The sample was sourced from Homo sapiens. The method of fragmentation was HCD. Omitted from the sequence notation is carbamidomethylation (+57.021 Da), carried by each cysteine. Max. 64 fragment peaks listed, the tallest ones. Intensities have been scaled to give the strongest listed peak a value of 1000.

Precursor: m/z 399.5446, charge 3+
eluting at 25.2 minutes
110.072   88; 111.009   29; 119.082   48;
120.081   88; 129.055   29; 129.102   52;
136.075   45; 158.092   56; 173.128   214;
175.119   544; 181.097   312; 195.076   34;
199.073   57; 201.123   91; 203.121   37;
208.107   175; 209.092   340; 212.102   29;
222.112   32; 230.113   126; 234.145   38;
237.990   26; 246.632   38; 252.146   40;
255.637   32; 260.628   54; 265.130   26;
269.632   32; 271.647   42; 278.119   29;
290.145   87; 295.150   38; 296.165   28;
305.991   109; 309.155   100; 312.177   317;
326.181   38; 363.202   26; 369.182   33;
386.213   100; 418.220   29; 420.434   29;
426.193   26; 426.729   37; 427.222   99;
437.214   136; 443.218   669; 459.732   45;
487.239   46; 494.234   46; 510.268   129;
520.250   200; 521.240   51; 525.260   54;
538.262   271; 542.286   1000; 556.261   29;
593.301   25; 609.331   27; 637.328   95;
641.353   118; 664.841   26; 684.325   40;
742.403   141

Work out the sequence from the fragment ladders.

With a charge of 3+, the precursor at m/z 399.5446 amounts to 1195.612 Da as a neutral molecule.

y series, C-terminal end first, starting from the mass of water plus a proton (19.018):
y1 175.119: +156.101 = R
y2 312.177: +137.058 = H
y3 443.218: +131.041 = M
y4 542.286: +99.068 = V
y5 641.353: +99.067 = V
y6 742.403: +101.050 = T
Delta (MH+ - last y): 454.22 = a gap, not read here

That gives [454.22]TVVMHR; these steps do not settle the rest.

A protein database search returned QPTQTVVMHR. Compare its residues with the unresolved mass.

Gap 454.22 -> QPTQ (454.218)
The peptide's calculated mass is 1195.613 Da.

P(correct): 99%
Peak identities: 110.072 imm. H, 158.092 y1-NH3, 173.128 int TV-CO, 175.119 y1, 201.123 int TV, 208.107 b2-H2O, 209.092 b2-NH3, 212.102 int TQ-H2O, 222.112 y3 2+, 230.113 int TQ, 271.647 y4 2+, 295.150 y2-NH3, 309.155 b3-H2O, 312.177 y2, 426.193 y3-NH3, 426.729 y7-H2O 2+, 427.222 y7-NH3 2+, 437.214 b4-H2O, 443.218 y3, 525.260 y4-NH3, 538.262 b5-H2O, 542.286 y4, 637.328 b6-H2O, 641.353 y5, 742.403 y6